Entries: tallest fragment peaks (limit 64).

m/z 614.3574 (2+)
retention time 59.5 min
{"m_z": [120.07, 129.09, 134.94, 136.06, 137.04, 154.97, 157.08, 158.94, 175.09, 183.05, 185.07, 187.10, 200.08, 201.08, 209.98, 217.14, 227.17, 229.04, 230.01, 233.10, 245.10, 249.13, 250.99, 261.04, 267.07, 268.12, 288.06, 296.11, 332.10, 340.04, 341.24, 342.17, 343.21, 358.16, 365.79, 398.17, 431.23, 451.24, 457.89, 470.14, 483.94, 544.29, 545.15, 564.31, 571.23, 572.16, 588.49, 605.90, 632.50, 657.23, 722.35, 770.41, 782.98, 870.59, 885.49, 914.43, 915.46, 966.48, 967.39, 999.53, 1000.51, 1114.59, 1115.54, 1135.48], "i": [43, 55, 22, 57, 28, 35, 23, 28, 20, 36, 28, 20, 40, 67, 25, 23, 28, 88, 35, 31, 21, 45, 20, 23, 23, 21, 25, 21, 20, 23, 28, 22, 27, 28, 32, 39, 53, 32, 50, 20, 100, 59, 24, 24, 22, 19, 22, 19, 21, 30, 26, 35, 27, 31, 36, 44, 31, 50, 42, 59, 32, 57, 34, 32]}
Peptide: IDNDLIIYLK[+8.0142]
Conf.: 99%
Alternatives: -
Formula: C51[13C]6H94N10[15N]2O17; Calculated monoisotopic mass: 1226.7002 Da; Precursor mass error: +0.0 ppm; Share of listed intensity explained: 34%; Bond coverage: 9 of 9; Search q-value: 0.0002; Source protein: UBX domain-containing protein 2 (UBX2, Q04228); Residues: 274-283; Measured neutral mass: 1226.700 Da; Order not shown by the fragments: none
Explained peaks: immonium Y at 136.06, y1 at 154.97, a2 at 201.08, b2 at 229.04, y2 at 268.12, b3 at 343.21, y3 at 431.23, y4 at 544.29, y4 iso1 at 545.15, b5 at 571.23, y5 at 657.23, y6 at 770.41, y7 at 885.49, y8 at 999.53, y8 iso1 at 1000.51, y9 at 1114.59, y9 iso1 at 1115.54

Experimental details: The sample is from Saccharomyces cerevisiae. Recorded for this sample: material: chromatin fraction. The peptides come from proteins digested with trypsin. Spectra from Orbitrap Fusion, fragmentation method HCD. Fragment masses are of low resolution, good to about 0.5 m/z.